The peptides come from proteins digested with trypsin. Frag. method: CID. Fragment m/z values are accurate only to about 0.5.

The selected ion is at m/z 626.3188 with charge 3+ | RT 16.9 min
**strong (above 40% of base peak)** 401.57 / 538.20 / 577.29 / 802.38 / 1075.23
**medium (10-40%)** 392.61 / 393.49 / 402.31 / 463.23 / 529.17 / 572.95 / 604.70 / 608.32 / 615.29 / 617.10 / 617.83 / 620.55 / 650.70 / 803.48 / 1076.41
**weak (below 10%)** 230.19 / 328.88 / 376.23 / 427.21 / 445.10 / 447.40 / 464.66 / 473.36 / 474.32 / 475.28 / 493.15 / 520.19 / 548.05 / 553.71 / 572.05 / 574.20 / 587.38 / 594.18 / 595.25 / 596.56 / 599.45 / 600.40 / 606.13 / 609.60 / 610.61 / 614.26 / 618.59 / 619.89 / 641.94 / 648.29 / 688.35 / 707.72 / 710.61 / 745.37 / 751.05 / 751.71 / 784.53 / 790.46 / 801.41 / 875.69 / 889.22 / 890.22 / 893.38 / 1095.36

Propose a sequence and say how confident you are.
1. [TMT6plex]-AGQDSGGSGEPGANSK[TMT6plex] [0.99]

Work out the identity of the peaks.
376.23,y1
401.57,y6^2+ or b7^2+
463.23,y2
464.66,b9-18^2+
529.17,b10-18^2+ or y9-18^2+
538.20,y9^2+ or b10^2+
577.29,y3
615.29,b12^2+
620.55,p-18^3+
648.29,y4
650.70,b13^2+
707.72,b14^2+
745.37,b6
802.38,y6
803.48,y6 13C
1075.23,b10
1076.41,b10 13C

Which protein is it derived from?
Sphingomyelin phosphodiesterase 3 (Smpd3, Q9JJY3, Mus musculus), residues 305 to 320.

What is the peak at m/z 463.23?
The peak at m/z 463.23 is y2: the last 2 residues (SK), charge 1+.

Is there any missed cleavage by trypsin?
There are none.

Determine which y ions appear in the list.
y1, y2, y3, y4 and y6.